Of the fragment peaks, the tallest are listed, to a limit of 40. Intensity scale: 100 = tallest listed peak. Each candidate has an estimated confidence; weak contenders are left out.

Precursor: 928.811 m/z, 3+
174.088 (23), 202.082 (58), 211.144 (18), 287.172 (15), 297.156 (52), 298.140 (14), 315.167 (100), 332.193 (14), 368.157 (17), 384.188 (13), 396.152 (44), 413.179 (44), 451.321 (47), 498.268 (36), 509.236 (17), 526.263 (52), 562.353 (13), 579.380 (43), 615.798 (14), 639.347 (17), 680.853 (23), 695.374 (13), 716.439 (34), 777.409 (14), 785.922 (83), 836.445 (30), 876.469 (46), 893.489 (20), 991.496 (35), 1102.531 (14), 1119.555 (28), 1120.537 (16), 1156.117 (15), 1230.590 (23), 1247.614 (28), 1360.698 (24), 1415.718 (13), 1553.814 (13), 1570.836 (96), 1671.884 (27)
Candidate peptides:
* NSLC(+57.02)PSGGNILTPLLQQDC(+57.02)HQK(+304.21) | 0.99
Modifications: carbamidomethylation on C4, carbamidomethylation on C19 and a TMTpro tag on K22
Theoretical neutral mass: 2783.4019 Da
Matched intensity: 82%
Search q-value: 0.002
Protein's organism: Mus musculus
Neutral mass: 2783.411 Da
Ion assignments: 174.088 [a(2)] | 202.082 [b(2)] | 211.144 [internal PL] | 287.172 [a(3)] | 297.156 [b(3)-H2O] | 298.140 [b(3)-NH3] | 315.167 [b(3)] | 413.179 [internal PSGGN] | 451.321 [y(1)] | 526.263 [internal PSGGNI] | 562.353 [y(2)-NH3] | 579.380 [y(2)] | 615.798 [y(7)-NH3 2+] | 680.853 [y(8) 2+] | 695.374 [internal PLLQQD] | 716.439 [y(3)] | 777.409 [y(10)-NH3 2+] | 785.922 [y(10) 2+] | 836.445 [y(11) 2+] | 876.469 [y(4)] | 991.496 [y(5)] | 1102.531 [y(6)-NH3] | 1119.555 [y(6)] | 1230.590 [y(7)-NH3] | 1247.614 [y(7)] | 1360.698 [y(8)] | 1553.814 [y(10)-NH3] | 1570.836 [y(10)] | 1671.884 [y(11)]

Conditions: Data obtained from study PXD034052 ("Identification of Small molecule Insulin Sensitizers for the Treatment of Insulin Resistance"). The sample comes from Mus musculus. Experimental condition: multiplex: pooled TMTpro-16plex channels of mixed experimental conditions. Proteolysis was carried out with trypsin. Run on Orbitrap Eclipse, fragmented with HCD.